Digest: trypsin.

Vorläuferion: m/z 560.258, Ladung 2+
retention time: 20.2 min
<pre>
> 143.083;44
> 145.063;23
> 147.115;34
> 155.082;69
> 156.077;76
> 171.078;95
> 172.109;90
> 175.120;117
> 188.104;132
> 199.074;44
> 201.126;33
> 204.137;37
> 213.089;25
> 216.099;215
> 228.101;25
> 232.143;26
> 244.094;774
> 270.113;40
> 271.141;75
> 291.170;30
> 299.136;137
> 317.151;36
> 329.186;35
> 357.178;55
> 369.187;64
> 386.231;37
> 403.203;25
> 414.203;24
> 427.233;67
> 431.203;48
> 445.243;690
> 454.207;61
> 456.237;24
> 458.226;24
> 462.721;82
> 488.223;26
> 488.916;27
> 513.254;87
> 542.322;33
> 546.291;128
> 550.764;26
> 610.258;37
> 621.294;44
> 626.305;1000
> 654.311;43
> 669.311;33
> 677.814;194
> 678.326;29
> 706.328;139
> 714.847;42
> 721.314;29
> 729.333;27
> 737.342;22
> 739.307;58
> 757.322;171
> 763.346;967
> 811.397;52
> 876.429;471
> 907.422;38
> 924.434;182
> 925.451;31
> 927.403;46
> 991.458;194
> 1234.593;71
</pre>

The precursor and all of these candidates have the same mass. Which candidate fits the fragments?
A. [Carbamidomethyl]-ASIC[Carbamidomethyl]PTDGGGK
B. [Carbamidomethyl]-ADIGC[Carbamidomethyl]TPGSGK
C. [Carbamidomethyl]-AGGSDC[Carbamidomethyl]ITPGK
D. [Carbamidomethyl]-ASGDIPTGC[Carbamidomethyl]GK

B
Ion types: b and y; matched: 5 for A, 12 for B, 3 for C and 4 for D.

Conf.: fairly confident
Peak labels: 147.115 = y1, 204.137 = y2, 291.170 = y3, 445.243 = y5, 546.291 = y6, 706.328 = y7, 763.346 = y8, 876.429 = y9, 991.458 = y10, 244.094 = b2, 357.178 = b3, 414.203 = b4, 427.233 = y5-H2O, 216.099 = a2, 329.186 = a3, 145.063 = int. GS, 155.082 = int. PG, 299.136 = int. PGSG